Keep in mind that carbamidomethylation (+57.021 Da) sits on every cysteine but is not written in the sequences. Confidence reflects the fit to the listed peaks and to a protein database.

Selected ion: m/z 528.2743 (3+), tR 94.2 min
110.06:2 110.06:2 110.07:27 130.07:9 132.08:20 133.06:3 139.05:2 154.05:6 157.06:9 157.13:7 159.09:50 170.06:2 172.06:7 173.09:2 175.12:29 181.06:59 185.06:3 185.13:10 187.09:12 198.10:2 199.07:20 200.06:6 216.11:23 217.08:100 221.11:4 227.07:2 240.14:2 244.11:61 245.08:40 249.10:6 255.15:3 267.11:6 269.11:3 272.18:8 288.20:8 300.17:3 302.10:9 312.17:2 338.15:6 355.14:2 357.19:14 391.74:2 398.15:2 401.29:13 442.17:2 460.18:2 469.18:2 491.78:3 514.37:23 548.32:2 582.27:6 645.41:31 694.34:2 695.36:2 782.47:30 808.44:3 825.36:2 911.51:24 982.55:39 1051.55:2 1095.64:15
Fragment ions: 217.08 a2 | 244.11 int(GW) | 159.09 imm W | 245.08 b2 | 982.55 y8 | 645.41 y5 | 782.47 y6 | 175.12 y1 | 110.07 imm H | 911.51 y7 | 216.11 int(GW-CO) | 514.37 y4 | 1095.64 y9 | 357.19 int(GWL) | 401.29 y3 | 185.13 int(LA) | 302.10 b3 | 288.20 y2 | 272.18 int(WL-CO) | 157.13 int(LA-CO) | 338.15 int(AEH) | 249.10 int(EH-H2O) | 267.11 int(EH) | 491.78 y8 2+ | 269.11 int(HM) | 300.17 int(WL) | 227.07 b2-H2O | 548.32 y9 2+ | 391.74 y6 2+ | 398.15 int(EHM) | 469.18 int(AEHM)
Candidate: DEGWLAEHMLLIR (confidence 99%)
PTMs: none
Explained intensity: 75%
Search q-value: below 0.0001
Measured neutral mass: 1581.801 Da

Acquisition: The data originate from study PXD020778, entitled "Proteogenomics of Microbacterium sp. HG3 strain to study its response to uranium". The sample under study is from Microbacterium sp. The sample: strain: HG3. Enzyme: trypsin. The experiment used Q Exactive HF as its mass spectrometer.